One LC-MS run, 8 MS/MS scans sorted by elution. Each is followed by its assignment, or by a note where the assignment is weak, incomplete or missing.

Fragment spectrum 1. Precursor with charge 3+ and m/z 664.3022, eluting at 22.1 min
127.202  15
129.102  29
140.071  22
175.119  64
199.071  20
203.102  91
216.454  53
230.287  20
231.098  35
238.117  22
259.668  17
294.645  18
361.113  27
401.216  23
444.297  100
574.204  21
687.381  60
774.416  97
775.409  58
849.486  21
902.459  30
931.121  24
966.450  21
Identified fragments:
175.12  y1 +R
444.30  y4 +VAV
687.38  y7 +GAD
774.42  y8 +S
902.46  y9 +Q
231.10  b2 +TE
203.10  a2
Top hit: TEDSDRM(ox)THQSGADVAVR
P(correct): 0.90
Mass error: +1.9 ppm

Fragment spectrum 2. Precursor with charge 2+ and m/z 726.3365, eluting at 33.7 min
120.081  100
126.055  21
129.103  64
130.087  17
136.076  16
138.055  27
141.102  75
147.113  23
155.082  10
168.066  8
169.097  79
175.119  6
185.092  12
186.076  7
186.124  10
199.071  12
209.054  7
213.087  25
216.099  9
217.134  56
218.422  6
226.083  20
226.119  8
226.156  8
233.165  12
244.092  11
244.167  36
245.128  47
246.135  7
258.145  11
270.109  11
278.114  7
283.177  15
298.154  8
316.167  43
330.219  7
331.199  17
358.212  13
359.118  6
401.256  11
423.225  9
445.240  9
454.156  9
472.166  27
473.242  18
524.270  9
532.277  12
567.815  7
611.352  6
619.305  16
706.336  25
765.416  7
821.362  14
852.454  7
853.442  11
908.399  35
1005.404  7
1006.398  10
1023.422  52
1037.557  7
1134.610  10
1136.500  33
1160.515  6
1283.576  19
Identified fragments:
147.11  y1 +K
244.17  y2 +P
331.20  y3 +S
445.24  y4 +N
532.28  y5 +S
619.31  y6 +S
706.34  y7 +S
821.36  y8 +D
908.40  y9 +S
1023.42  y10 +D
1136.50  y11 +L
1283.58  y12 +F
169.10  b2 +AP
316.17  b3 +F
129.10  y1-H2O
130.09  y1-NH3
226.16  y2-H2O
1005.40  y10-H2O
1006.40  y10-NH3
298.15  b3-H2O
141.10  a2
185.09  int(SP)
217.13  int(PF-CO)
245.13  int(PF)
358.21  int(PFL)
473.24  int(PFLD)
120.08  imm F
Top hit: APFLDSDSSSNSPK
P(correct): 0.99
Mass error: +0.6 ppm

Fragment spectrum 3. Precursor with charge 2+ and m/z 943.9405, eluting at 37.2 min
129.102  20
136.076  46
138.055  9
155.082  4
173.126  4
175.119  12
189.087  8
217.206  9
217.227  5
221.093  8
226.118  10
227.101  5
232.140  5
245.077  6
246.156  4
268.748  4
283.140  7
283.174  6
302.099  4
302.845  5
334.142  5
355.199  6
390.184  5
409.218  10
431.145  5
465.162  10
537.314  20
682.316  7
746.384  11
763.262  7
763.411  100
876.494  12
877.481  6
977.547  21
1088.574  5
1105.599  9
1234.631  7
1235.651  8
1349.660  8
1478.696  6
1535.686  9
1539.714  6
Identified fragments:
175.12  y1 +R
246.16  y2 +A
409.22  y3 +Y
537.31  y4 +K
763.41  y6 +PE
876.49  y7 +I
977.55  y8 +T
1105.60  y9 +Q
1234.63  y10 +E
1349.66  y11 +D
1478.70  y12 +E
189.09  b2 +TS
746.38  y6-NH3
1088.57  y9-NH3
334.14  b3-H2O
221.09  int(YG)
227.10  int(PE)
245.08  int(ED)
302.10  int(GED)
355.20  int(PEK)
465.16  int(YGED)
136.08  imm Y
Top hit: TSYGEDEQTIPEKYAR
P(correct): 0.99
Mass error: -1.6 ppm

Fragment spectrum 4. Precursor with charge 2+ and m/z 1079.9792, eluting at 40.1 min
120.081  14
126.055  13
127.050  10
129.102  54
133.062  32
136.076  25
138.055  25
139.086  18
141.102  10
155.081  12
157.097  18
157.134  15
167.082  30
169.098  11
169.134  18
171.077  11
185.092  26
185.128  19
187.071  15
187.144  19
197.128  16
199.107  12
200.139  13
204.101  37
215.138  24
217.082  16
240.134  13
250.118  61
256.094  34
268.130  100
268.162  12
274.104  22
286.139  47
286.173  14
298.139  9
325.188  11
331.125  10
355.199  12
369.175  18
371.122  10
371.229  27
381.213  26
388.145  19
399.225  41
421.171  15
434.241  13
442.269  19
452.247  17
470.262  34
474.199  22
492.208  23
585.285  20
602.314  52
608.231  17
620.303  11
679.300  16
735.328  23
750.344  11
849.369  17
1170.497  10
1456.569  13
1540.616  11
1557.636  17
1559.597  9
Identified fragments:
133.06  y1 +N
204.10  y2 +A
602.31  y6
274.10  b3 +GSE
421.17  b4 +F
492.21  b5 +A
620.30  b6 +K
735.33  b7 +D
849.37  b8 +N
1170.50  b11 +TGY
1456.57  b14 +GND
1557.64  b15 +T
187.07  y2-NH3
585.29  y6-NH3
127.05  b2-H2O
256.09  b3-H2O
474.20  b5-H2O
1540.62  b15-NH3
268.13  int(TPS-H2O)
286.14  int(TPS)
286.17  int(TLA)
331.13  int(DNT)
388.15  int(DNTG)
399.23  int(PSTL)
470.26  int(PSTLA)
120.08  imm F
136.08  imm Y
Top hit: GSEFAKDNTGYGNDTPSTLAN
P(correct): 0.99
Mass error: -0.6 ppm

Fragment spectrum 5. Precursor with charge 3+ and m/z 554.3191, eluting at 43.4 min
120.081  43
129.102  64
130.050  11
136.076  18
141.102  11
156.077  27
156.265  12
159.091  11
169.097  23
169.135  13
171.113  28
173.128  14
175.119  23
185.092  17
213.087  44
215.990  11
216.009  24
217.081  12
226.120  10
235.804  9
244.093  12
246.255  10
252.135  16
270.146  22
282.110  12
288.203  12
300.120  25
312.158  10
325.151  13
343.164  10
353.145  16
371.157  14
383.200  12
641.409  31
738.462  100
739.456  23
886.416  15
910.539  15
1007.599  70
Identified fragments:
175.12  y1 +R
288.20  y2 +L
641.41  y5 +PKQ
738.46  y6 +P
910.54  y8 +AT
1007.60  y9 +P
171.11  b2 +LG
252.14  int(PAT-H2O)
270.15  int(PAT)
282.11  int(PDS-H2O)
300.12  int(PDS)
371.16  int(PDSA)
Top hit: LGLPDSAPATPPKQLR
P(correct): 0.45
Alternative assignments: IGLPDSAPATPPKQLR (prob. 0.45)
I/L variants: identical fragment masses.

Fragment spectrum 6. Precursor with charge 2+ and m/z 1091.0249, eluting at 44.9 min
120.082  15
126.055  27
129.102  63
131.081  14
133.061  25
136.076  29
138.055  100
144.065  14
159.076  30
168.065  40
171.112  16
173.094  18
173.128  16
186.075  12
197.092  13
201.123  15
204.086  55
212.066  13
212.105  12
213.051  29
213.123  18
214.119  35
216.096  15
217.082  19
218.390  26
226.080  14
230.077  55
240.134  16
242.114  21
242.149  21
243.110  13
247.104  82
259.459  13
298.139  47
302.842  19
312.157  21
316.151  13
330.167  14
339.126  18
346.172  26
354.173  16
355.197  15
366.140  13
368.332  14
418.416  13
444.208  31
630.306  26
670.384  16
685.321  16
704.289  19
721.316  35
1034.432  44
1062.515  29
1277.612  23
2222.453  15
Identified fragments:
133.06  y1 +N
247.10  y2 +N
346.17  y3 +V
316.15  b3 +DSL
444.21  b4 +Q
721.32  b6 +NY
1062.52  b10
1277.61  b13 +SGA
230.08  y2-NH3
298.14  b3-H2O
704.29  b6-NH3
630.31  b13-H2O^2
214.12  int(GGV)
216.10  int(SGA)
242.15  int(GAL)
312.16  int(LDT-H2O)
330.17  int(LDT)
136.08  imm Y
Top hit: DSLQNYKGGVSGALDTASAVNN
P(correct): 0.90
Mass error: +0.3 ppm

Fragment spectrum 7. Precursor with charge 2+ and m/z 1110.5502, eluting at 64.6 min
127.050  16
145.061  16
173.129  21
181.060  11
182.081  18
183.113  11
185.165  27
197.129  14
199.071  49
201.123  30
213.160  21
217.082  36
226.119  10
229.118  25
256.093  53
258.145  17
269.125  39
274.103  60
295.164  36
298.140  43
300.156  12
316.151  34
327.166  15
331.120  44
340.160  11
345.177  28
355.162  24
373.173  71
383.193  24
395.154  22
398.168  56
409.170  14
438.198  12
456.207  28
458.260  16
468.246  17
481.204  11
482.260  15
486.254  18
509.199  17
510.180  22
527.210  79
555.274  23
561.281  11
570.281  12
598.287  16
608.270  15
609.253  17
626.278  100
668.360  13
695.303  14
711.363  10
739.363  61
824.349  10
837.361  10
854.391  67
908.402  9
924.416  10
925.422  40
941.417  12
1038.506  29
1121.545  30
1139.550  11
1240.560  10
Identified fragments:
182.08  y1 +Y
295.16  y2 +L
217.08  b2 +ES
316.15  b3 +V
941.42  b9
1240.56  b12 +IDA
199.07  b2-H2O
298.14  b3-H2O
695.30  b7-H2O
824.35  b8-H2O
Top hit: ESVPGNEEVIDAITVGSEVLY
P(correct): 0.90
Mass error: +0.6 ppm

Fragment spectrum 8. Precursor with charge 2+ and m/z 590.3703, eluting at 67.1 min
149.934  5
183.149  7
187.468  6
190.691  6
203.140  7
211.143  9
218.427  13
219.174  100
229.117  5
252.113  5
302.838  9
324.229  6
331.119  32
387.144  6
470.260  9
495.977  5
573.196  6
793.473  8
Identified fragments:
203.14  y2 +IA
229.12  b2 +LD
470.26  b4 +LQ
793.47  b7 +IPI
Top hit: LDLQIPIIAIA
P(correct): 0.85
Mass error: -1.2 ppm

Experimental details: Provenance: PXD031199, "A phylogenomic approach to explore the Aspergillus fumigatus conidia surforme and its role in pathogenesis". Experimental condition: material: conidial surface peptides (trypsin shaving); medium: potato dextrose agar. Digest: trypsin. The spectra were recorded on Q Exactive HF.